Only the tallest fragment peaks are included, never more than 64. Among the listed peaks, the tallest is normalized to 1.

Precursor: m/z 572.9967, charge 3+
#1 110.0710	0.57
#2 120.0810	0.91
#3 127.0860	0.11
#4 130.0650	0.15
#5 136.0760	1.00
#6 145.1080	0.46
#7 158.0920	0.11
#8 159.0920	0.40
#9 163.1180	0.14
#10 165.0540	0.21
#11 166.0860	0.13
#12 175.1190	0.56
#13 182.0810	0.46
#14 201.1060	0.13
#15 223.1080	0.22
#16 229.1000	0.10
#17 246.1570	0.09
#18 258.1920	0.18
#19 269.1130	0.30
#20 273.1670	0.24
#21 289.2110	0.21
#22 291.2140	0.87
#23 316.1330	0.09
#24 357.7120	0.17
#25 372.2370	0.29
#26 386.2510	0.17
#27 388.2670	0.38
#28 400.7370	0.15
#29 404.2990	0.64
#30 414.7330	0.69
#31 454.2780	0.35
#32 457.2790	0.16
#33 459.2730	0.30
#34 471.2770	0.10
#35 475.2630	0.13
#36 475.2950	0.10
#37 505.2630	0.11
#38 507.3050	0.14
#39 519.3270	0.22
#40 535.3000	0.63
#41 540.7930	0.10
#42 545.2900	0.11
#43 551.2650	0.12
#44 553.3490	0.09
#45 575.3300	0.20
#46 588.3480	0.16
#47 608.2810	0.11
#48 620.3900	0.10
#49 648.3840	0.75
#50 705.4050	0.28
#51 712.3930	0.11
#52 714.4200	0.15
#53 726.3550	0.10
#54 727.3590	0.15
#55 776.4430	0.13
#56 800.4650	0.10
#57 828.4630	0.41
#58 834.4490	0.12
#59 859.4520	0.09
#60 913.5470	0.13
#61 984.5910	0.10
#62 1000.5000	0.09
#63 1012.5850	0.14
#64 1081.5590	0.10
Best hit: (+144.10)-RLWNNLAWDLK(+144.10)
Reliability: 0.99
Modifications: an iTRAQ 4-plex tag on the N-terminus and an iTRAQ 4-plex tag on K11
Monoisotopic mass: 1715.9715 Da
Explained intensity: 30%
Residues whose order the peaks leave open: R1-N4
Ion assignments: 291.2140: y1; 414.7330: b5(2+); 404.2990: y2; 145.1080: intact tag; 828.4630: b5; 159.0920: immonium W; 705.4050: y4; 519.3270: y3; 357.7120: b4(2+); 714.4200: b4; 1012.5850: b7; 776.4430: y5; 471.2770: b6(2+); 800.4650: a5; 984.5910: a7

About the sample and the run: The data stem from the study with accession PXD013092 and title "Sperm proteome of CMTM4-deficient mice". Sample: Mus musculus. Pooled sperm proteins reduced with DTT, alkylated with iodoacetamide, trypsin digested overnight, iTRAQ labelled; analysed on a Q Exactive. Recorded for this sample: material: sperm; itraq mix: Cmtm4 knockout and wild type. Cleaved with trypsin. The mass spectrometer was Q Exactive.